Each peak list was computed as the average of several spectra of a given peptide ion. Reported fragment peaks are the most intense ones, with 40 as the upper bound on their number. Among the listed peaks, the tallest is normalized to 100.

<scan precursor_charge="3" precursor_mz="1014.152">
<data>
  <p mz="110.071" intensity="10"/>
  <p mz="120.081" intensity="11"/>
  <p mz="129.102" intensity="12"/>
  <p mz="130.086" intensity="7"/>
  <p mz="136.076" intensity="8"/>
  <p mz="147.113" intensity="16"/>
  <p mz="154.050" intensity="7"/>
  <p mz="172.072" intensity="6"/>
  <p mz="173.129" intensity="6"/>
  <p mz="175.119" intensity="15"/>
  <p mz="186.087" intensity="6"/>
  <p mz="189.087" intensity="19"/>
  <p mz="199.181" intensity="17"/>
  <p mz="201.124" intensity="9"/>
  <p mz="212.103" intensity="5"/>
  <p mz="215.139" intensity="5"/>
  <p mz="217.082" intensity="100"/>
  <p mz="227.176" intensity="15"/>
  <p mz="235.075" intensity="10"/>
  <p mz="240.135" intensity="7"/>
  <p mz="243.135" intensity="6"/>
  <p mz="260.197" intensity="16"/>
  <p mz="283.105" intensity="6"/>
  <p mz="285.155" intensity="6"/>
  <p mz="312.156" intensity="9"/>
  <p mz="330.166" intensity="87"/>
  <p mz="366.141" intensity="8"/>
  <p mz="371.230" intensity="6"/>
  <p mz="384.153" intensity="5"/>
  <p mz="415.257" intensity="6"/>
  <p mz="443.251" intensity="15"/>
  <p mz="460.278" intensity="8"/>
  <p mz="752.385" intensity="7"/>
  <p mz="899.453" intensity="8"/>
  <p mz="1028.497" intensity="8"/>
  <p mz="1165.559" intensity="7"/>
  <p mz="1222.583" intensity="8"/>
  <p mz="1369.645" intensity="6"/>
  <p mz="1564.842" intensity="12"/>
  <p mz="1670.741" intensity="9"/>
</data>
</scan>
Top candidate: SELLLGNAGTVSDLGEDFGHEFYEAELK
Certainty: 90%
Alternatives: n/a
Mods: none | Chemical formula: C135H202N32O48 | Calculated monoisotopic mass: 3039.4349 Da | Source protein: Aerobic glycerol-3-phosphate dehydrogenase (glpD, P13035) | Taxon: Escherichia coli | Order not shown by the fragments: S1-E2, L5-L14, G15-D17, Y23-E24, A25-E26
Peaks accounted for:
b2 217.082
b3 330.166
a2 189.087
internal-LL-CO 199.181
y1 147.113
y2 260.197
b4 443.251
internal-LL 227.176
y1-H2O 129.102
imm(F) 120.081
imm(H) 110.071
y14 1670.741
b3-H2O 312.156
internal-TV 201.124
y8 1028.497
y7 899.453
y4 460.278
imm(Y) 136.076
y10 1222.583
y1-NH3 130.086
y6 752.385
y9 1165.559
a4 415.257
internal-GN 172.072
internal-LGN 285.155
internal-EL 243.135
y11 1369.645
internal-NA 186.087
internal-TV-CO 173.129
y3-H2O 371.230
internal-EL-CO 215.139

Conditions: The sample is from Escherichia coli. For these spectra the fragmentation method was HCD.